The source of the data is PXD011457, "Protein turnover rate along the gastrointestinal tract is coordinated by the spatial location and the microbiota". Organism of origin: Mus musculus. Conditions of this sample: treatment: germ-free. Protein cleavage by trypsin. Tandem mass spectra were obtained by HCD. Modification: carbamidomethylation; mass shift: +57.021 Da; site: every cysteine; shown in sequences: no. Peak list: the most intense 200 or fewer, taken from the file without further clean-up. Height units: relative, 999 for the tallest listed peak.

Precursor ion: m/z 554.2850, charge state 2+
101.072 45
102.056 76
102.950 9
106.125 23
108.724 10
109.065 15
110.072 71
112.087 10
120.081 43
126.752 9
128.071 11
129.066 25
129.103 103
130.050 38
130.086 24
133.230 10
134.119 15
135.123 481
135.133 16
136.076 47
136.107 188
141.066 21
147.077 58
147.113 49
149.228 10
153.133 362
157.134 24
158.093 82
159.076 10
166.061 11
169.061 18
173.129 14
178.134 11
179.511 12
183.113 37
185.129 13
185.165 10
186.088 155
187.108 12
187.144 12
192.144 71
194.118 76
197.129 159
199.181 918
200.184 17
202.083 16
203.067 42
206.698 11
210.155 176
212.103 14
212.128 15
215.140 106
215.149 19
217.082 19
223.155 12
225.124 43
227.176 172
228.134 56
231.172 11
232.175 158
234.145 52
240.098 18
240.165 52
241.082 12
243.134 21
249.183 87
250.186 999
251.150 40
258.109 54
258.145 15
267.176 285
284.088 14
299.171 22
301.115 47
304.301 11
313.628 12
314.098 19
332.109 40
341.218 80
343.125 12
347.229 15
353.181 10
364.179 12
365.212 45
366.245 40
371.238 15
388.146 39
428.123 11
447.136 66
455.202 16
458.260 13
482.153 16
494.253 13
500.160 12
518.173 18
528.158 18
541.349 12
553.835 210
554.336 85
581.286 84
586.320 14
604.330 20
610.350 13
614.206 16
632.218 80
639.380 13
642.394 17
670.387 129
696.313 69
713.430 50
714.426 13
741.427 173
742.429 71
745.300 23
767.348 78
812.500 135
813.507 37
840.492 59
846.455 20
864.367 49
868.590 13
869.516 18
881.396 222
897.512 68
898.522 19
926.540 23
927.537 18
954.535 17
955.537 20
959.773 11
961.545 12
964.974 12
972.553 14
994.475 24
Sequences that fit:
#1 IINADSEDPK(+6) (prob. 99%)
Monoisotopic mass: 1106.5551 Da | Precursor mass error: +0.3 ppm | Cleavages seen: 9 of 9 | Protein: 26S proteasome regulatory subunit 7 (Psmc2, P46471) | Protein positions: 101-110 | Taxon: Mus musculus | Observed mass: 1106.555 Da | Order taken from the database: none
Marked peaks:
ion	m/z
y1	153.133
y2	250.186
y3	365.212
y4	494.253
y5	581.286
y6	696.313
y7	767.348
y8	881.396
y9	994.475
b2	227.176
b3	341.218
y1-H2O	135.123
y1-NH3	136.107
y2-H2O	232.175
y8-NH3	864.367
a2	199.181
NA-CO internal	158.093
NA internal	186.088
DS internal	203.067
SE internal	217.082
IN internal	228.134
INA internal	299.171
NAD internal	301.115
DSE-H2O internal	314.098
DSE internal	332.109
NADS internal	388.146
DSED internal	447.136
Imm-E	102.056
a2 13C	200.184